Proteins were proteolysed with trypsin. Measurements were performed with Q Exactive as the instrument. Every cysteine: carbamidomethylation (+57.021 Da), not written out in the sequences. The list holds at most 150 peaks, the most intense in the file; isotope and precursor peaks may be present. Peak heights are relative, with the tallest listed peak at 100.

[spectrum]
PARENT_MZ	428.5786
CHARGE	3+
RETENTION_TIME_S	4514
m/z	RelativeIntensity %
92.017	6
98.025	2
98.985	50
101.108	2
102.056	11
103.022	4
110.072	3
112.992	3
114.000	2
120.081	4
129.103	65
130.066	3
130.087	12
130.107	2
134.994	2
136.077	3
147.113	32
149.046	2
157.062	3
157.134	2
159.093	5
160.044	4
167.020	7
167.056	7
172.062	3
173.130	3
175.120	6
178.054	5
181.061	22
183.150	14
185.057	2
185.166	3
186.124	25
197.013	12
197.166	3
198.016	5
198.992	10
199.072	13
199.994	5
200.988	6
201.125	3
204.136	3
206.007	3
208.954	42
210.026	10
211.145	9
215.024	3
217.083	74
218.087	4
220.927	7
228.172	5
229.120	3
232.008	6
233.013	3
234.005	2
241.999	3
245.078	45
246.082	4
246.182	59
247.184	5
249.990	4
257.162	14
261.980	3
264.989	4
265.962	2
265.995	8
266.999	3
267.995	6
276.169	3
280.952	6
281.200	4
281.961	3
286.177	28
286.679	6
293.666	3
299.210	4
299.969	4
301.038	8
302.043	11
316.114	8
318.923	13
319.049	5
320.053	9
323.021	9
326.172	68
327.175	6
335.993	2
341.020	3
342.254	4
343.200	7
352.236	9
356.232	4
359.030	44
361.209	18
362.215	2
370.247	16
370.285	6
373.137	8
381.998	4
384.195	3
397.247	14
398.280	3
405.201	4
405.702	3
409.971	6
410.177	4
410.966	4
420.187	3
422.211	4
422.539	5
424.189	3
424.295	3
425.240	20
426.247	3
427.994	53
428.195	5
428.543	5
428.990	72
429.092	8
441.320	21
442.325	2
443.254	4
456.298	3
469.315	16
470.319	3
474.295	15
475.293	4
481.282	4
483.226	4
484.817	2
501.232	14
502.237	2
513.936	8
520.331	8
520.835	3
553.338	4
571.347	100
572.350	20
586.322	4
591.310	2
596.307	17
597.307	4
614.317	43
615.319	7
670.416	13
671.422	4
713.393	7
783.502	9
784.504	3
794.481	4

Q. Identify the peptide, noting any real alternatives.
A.
  DEAGKLVPLDVK (confidence 0.99)

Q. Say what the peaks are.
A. 101.108 = immonium K, 102.056 = immonium E, 129.103 = y1-H2O, 130.087 = y1-NH3, 130.107 = y1-H2O 13C, 147.113 = y1, 183.150 = PL-CO internal, 186.124 = GK internal, 201.125 = LD-CO internal, 211.145 = PL internal, 217.083 = a2, 218.087 = a2 13C, 228.172 = y2-H2O, 229.120 = LD internal, 245.078 = b2, 246.082 = b2 13C, 246.182 = y2, 247.184 = y2 13C, 257.162 = AGK internal, 286.177 = y5++, 286.679 = y5++ 13C, 299.210 = GKL internal, 316.114 = b3, 326.172 = PLD internal, 327.175 = PLD internal 13C, 343.200 = y3-H2O, 361.209 = y3, 362.215 = y3 13C, 370.247 = AGKL internal, 373.137 = b4, 398.280 = GKLV internal, 425.240 = VPLD internal, 426.247 = VPLD internal 13C, 456.298 = y8++, 474.295 = y4, 483.226 = b5-H2O, 484.817 = y9++, 501.232 = b5, 502.237 = b5 13C, 520.331 = y10++, 520.835 = y10++ 13C, 553.338 = y5-H2O, 571.347 = y5, 572.350 = y5 13C, 586.322 = a6, 596.307 = b6-H2O, 597.307 = b6-H2O 13C, 614.317 = b6, 615.319 = b6 13C, 670.416 = y6, 671.422 = y6 13C, 783.502 = y7, 784.504 = y7 13C

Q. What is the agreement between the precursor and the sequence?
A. Theoretical m/z 428.5784; mass error +0.5 ppm.

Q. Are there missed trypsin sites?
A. It contains 1, located after K5.

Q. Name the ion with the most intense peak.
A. The peak at m/z 571.347 comes from y5, that is, the last 5 residues (PLDVK), charge 1+.

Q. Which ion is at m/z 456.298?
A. The peak at m/z 456.298 belongs to y8++, i.e. the last 8 residues (KLVPLDVK), charge 2+.